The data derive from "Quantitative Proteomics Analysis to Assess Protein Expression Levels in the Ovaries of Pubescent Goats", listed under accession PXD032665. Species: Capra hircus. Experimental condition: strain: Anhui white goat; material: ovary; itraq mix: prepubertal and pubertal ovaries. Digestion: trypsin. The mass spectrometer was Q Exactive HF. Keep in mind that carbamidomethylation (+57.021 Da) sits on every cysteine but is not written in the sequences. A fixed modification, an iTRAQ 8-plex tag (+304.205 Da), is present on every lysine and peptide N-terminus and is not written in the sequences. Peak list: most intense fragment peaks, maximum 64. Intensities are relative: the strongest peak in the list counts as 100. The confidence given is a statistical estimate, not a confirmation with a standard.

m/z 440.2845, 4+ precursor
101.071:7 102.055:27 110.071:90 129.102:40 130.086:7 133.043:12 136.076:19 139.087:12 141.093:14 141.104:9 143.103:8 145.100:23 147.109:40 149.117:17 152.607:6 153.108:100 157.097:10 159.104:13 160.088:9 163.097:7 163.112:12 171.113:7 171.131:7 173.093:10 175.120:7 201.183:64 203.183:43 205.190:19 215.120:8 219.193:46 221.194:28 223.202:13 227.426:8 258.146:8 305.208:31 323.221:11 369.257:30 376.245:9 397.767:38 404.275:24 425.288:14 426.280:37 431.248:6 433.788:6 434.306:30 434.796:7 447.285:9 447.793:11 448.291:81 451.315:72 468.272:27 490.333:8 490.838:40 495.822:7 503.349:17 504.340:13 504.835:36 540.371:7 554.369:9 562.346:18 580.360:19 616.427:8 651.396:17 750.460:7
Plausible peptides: {"KGTIVAEK": "99%"}
Monoisotopic mass: 1757.1179 Da | Mass error: -5.1 ppm | Intensity explained: 26% | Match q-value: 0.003 | Protein's organism: Capra hircus
What each peak is: [(451.315, "y1"), (580.360, "y2"), (651.396, "y3"), (750.460, "y4"), (369.257, "b1^2"), (397.767, "b2^2"), (448.291, "b3^2"), (504.835, "b4^2"), (554.369, "b5^2"), (562.346, "y2-H2O"), (495.822, "b4-H2O^2"), (102.055, "imm(E)")]